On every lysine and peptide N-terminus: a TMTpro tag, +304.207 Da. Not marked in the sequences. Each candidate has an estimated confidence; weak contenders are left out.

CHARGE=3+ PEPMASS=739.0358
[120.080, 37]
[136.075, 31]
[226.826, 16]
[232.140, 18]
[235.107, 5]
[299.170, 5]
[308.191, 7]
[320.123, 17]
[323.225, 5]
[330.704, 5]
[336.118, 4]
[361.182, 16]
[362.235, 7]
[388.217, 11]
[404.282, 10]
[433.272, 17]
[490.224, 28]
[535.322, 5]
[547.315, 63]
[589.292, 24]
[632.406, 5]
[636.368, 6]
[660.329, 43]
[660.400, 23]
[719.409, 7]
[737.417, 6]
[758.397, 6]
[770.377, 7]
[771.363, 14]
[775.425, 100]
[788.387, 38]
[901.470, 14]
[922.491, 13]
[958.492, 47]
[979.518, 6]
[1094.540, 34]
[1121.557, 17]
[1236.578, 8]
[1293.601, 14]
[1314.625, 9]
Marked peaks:
y2	232.140
y3	361.182
y4	490.224
y5	589.292
y6	660.329
y7	788.387
y8	901.470
y9	958.492
y10	1121.557
y11	1236.578
y12	1293.601
b1	362.235
b2	433.272
b3	547.315
b4	660.400
b5	775.425
b6	922.491
b7	979.518
b8	1094.540
b10	1314.625
y7-H2O	770.377
y7-NH3	771.363
b5-NH3	758.397
a4	632.406
internal-ANL	299.170
internal-DFG	320.123
internal-GDY	336.118
F immonium	120.080
Y immonium	136.075
Candidate sequences:
1. GANLDFGDYGLQAVEEGR: very high, 99%
Chemical formula: C90[13C]7H148N24[15N]2O33
Explained intensity: 89%
From protein: Large ribosomal subunit protein uL16 (rplP, Q6MJ21)
Protein positions: 24-41
Protein's organism: Bdellovibrio bacteriovorus
Measured neutral mass: 2214.086 Da
Order not shown by the fragments: G17-R18

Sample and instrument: This sample is of Bdellovibrio bacteriovorus HD100 origin. The sample: strain: HD100 and K-12 MG1655; material: cell pellet; genotype: wild type; medium: Ca/HEPES buffer. Digestion was done with trypsin. Instrument: Orbitrap Fusion Lumos.